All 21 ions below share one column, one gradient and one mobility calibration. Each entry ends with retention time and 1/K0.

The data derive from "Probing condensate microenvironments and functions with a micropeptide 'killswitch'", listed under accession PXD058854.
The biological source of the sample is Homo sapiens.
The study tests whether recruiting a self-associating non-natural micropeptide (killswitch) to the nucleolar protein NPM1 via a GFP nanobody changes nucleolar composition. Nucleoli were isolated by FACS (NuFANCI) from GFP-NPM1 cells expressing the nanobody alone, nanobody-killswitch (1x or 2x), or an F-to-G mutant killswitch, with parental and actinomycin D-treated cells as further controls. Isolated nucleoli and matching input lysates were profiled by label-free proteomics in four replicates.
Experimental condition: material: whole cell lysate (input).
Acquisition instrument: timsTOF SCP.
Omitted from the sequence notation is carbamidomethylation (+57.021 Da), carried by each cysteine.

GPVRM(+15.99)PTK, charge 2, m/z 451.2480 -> 1/K0 0.766, RT 10.8 min
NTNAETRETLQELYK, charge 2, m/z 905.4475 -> 1/K0 1.137, RT 27.9 min
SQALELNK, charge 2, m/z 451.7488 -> 1/K0 0.789, RT 17.7 min
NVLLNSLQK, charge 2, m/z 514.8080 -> 1/K0 0.860, RT 31.0 min
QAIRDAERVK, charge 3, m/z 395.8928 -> 1/K0 0.715, RT 11.3 min
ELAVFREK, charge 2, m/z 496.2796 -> 1/K0 0.846, RT 23.5 min
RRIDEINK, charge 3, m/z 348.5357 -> 1/K0 0.664, RT 11.3 min
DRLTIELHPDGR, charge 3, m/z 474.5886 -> 1/K0 0.812, RT 26.4 min
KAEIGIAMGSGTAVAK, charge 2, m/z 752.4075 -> 1/K0 1.035, RT 26.7 min
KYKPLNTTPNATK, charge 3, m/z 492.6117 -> 1/K0 0.802, RT 12.4 min
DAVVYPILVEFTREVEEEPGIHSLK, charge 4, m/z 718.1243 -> 1/K0 0.974, RT 62.0 min
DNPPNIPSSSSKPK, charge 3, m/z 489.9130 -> 1/K0 0.812, RT 14.5 min
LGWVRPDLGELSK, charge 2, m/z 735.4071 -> 1/K0 1.035, RT 39.7 min
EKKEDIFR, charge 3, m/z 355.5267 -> 1/K0 0.705, RT 13.9 min
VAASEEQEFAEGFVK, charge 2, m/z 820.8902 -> 1/K0 1.017, RT 37.3 min
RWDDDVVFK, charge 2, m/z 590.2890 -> 1/K0 0.898, RT 31.0 min
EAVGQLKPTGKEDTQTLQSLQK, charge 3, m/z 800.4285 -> 1/K0 0.955, RT 25.6 min
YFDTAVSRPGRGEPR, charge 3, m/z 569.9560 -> 1/K0 0.892, RT 18.1 min
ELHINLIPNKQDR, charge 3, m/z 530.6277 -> 1/K0 0.822, RT 30.8 min
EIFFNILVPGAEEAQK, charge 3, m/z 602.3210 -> 1/K0 0.899, RT 55.8 min
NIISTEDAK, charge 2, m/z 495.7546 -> 1/K0 0.833, RT 17.4 min